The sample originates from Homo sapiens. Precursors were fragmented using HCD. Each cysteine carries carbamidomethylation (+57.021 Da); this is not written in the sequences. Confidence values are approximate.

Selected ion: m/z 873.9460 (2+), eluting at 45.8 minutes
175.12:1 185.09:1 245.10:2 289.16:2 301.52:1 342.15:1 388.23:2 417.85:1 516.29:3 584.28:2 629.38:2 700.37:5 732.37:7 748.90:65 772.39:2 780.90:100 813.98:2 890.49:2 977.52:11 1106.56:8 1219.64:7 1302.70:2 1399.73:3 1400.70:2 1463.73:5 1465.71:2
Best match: VSPPM[Oxidation]LESNFIQVNR
Match confidence: almost certain
PTMs: oxidation on M5; Molecular formula: C76H123N21O24S; Calculated monoisotopic mass: 1745.8771 Da; Matched intensity: 93%; Precursor neutral mass: 1745.877 Da; Stretches of unproven order: V1-S2, P4-M5, N9-F10
Explained peaks: 175.12 y1, 289.16 y2, 388.23 y3, 516.29 y4, 629.38 y5, 890.49 y7, 977.52 y8, 1106.56 y9, 1219.64 y10, 1463.73 y12, 732.37 y12++, 780.90 y13++, 1399.73 y12-CH4SO, 748.90 y13-CH4SO++, 772.39 y13-NH3++, 185.09 internal-SP, 245.10 internal-PM[Oxidation], 342.15 internal-PPM[Oxidation], 584.28 internal-PPM[Oxidation]LE